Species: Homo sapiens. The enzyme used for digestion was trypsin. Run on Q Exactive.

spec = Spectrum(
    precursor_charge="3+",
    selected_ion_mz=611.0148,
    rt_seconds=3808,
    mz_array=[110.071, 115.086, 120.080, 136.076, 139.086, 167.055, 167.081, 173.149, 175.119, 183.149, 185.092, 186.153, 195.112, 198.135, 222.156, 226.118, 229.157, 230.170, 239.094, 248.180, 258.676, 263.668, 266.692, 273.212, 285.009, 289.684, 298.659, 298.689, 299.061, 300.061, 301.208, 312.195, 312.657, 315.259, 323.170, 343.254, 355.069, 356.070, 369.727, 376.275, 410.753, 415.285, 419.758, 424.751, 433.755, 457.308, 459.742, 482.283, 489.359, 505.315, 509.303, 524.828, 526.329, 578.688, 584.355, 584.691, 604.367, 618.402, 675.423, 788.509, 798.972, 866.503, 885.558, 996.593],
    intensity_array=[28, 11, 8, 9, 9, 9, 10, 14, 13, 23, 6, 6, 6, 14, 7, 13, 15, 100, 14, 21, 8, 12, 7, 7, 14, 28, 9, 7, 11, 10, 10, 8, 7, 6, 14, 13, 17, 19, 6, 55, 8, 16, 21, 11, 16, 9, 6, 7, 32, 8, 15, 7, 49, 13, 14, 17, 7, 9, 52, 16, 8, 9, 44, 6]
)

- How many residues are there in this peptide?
  12 residues in total.

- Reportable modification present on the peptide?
  Yes, this peptide carries a TMT 6/10/11-plex tag on the N-terminus, phosphorylation on S3 and a TMT 6/10/11-plex tag on K12.

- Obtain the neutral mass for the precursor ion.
  1830.023 Da [(m/z − 1.00728) × 3].

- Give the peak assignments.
  229.16: b2++ | 230.17: intact tag | 263.67: b3-H3PO4++ | 273.21: a1 | 301.21: b1 | 312.20: b4-H3PO4++ | 312.66: b3++ | 323.17: int PPQ | 376.28: y1 | 424.75: b6-H3PO4++ | 457.31: b2 | 489.36: y2 | 526.33: b3-H3PO4 | 604.37: y9++ | 618.40: y3 | 675.42: y4 | 788.51: y5 | 885.56: y6 | 996.59: y7-NH3

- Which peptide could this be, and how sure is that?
  1) [TMT6plex]-ARS[Phospho]PPQPLGELK[TMT6plex] (confident, 99%)

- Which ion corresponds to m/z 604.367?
  That's y9++ at m/z 604.367, in other words the last 9 residues (PPQPLGELK), charge 2+.

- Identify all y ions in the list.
  y1, y2, y3, y4, y5, y6 and y9.

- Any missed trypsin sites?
  1: after R2.

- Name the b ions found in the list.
  b1, b2 and b3.